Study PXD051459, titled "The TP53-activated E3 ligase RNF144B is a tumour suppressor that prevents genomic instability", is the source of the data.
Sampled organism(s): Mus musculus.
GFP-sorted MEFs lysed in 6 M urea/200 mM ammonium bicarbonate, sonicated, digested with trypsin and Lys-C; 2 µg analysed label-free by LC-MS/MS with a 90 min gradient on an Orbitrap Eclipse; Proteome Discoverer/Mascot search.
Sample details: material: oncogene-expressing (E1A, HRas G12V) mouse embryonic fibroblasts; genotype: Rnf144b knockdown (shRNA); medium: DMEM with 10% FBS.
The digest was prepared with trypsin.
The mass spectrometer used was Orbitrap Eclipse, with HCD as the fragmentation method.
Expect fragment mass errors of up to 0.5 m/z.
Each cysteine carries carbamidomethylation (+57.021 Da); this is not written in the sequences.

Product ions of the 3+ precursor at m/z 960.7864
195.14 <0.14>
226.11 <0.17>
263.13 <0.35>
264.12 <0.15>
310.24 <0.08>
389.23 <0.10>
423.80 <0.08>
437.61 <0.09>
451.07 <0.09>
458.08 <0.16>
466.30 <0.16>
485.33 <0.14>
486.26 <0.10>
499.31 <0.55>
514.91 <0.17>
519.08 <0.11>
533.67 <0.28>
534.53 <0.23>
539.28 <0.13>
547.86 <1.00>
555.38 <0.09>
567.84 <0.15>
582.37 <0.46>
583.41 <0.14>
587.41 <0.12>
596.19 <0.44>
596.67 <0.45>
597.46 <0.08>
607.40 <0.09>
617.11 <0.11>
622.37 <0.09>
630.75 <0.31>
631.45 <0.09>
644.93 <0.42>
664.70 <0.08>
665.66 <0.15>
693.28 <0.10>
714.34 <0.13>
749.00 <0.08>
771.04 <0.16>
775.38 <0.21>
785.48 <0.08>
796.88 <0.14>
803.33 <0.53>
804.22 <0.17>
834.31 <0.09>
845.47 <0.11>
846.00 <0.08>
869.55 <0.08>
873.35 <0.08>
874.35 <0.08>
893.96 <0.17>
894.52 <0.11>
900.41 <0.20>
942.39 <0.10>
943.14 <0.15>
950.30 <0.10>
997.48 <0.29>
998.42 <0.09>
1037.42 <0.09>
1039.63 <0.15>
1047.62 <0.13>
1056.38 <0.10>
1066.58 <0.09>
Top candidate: YGPQYGHPPPPPPPPDYGPHADSPVLM (90%)
Theoretical neutral mass: 2879.3377 Da | Explained intensity: 45% | Protein match: Heterogeneous nuclear ribonucleoprotein L (Hnrnpl, Q8R081) | Residues: 356-382 | Protein's organism: Mus musculus | Measured neutral mass: 2879.337 Da
What each peak is:
195.14 <0.14> ?
226.11 <0.17> ?
263.13 <0.35> y2
264.12 <0.15> ?
310.24 <0.08> ?
389.23 <0.10> ?
423.80 <0.08> ?
437.61 <0.09> ?
451.07 <0.09> ?
458.08 <0.16> ?
466.30 <0.16> ?
485.33 <0.14> ?
486.26 <0.10> ?
499.31 <0.55> b9²⁺
514.91 <0.17> ?
519.08 <0.11> ?
533.67 <0.28> ?
534.53 <0.23> ?
539.28 <0.13> ?
547.86 <1.00> b10²⁺
555.38 <0.09> ?
567.84 <0.15> ?
582.37 <0.46> ?
583.41 <0.14> ?
587.41 <0.12> ?
596.19 <0.44> ?
596.67 <0.45> b11²⁺
597.46 <0.08> ?
607.40 <0.09> ?
617.11 <0.11> ?
622.37 <0.09> ?
630.75 <0.31> ?
631.45 <0.09> ?
644.93 <0.42> b12²⁺
664.70 <0.08> ?
665.66 <0.15> ?
693.28 <0.10> b13²⁺
714.34 <0.13> y7-H2O
749.00 <0.08> ?
771.04 <0.16> ?
775.38 <0.21> ?
785.48 <0.08> b7-H2O
796.88 <0.14> y15²⁺
803.33 <0.53> b7
804.22 <0.17> b7 iso1
834.31 <0.09> ?
845.47 <0.11> y16²⁺
846.00 <0.08> ?
869.55 <0.08> y8
873.35 <0.08> ?
874.35 <0.08> ?
893.96 <0.17> y17²⁺
894.52 <0.11> ?
900.41 <0.20> b8
942.39 <0.10> y18²⁺
943.14 <0.15> ?
950.30 <0.10> ?
997.48 <0.29> b9
998.42 <0.09> b9 iso1
1037.42 <0.09> ?
1039.63 <0.15> y20²⁺
1047.62 <0.13> ?
1056.38 <0.10> ?
1066.58 <0.09> ?